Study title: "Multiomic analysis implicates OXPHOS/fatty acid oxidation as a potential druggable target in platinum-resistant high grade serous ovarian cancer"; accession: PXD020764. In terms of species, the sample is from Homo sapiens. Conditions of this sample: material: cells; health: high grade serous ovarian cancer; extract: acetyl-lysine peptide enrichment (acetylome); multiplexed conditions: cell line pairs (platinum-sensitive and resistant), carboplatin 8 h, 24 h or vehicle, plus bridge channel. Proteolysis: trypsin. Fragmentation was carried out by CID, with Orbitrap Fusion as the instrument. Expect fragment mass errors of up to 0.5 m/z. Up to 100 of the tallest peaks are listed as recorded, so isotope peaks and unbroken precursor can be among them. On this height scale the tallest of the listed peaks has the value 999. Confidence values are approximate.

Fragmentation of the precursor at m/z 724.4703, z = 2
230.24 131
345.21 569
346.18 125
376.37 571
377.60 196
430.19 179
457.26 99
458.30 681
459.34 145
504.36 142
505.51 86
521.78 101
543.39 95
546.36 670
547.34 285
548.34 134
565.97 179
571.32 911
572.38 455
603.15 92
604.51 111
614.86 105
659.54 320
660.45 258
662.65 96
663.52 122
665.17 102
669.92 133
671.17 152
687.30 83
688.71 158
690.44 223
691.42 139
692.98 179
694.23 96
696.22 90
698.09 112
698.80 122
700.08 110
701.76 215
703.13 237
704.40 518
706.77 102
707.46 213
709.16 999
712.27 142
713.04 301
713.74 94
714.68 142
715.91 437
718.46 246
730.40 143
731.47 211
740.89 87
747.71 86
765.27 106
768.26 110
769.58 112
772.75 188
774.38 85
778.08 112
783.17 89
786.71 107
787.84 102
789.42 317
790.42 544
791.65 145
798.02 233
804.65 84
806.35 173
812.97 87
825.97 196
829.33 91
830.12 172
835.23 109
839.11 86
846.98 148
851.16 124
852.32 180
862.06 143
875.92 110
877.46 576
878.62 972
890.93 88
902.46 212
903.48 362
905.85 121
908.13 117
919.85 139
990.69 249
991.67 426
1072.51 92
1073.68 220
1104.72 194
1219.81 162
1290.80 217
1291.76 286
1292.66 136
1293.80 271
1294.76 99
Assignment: [TMT6plex]-DIIFAIK[Acetyl]K[TMT6plex]
Est. probability: 99%
Elemental formula: C64[13C]8H120N12[15N]2O16
Calculated monoisotopic mass: 1446.9216 Da
Bonds covered: 7 of 7
Organism: Homo sapiens
Measured neutral mass: 1446.926 Da
Interpreted peaks: 376.37 is y1, 546.36 is y2, 659.54 is y3, 730.40 is y4, 877.46 is y5, 990.69 is y6, 345.21 is b1, 458.30 is b2, 571.32 is b3, 718.46 is b4, 789.42 is b5, 543.39 is a3, 715.91 is precursor-H2O²⁺, 459.34 is b2 isotope, 547.34 is y2 isotope, 572.38 is b3 isotope